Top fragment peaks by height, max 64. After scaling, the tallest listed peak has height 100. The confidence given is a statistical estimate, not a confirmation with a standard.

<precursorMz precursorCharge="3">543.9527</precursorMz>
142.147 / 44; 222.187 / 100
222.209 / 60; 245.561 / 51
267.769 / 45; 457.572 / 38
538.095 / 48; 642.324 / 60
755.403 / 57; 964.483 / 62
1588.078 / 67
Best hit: RLQEDLINSGLDEK
Confidence: weak, 60%
Neutral mass: 1628.836 Da
Peak labels: b5 (642.32); b6 (755.40)

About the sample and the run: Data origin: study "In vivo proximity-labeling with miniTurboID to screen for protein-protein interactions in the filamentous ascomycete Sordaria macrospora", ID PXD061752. Source organism: Sordaria macrospora. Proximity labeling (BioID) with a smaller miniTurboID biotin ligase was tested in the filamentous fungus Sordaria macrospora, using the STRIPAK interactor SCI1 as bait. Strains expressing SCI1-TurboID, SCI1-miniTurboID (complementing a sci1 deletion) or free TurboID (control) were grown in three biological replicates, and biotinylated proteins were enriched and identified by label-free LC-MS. Conditions of this sample: material: mycelium, biotin affinity-enriched proteins; medium: Biomalt maize medium. Digestion: trypsin. Instrument | Q Exactive HF. Fragment peaks have been charge-reduced to 1+ wherever their charge could be determined.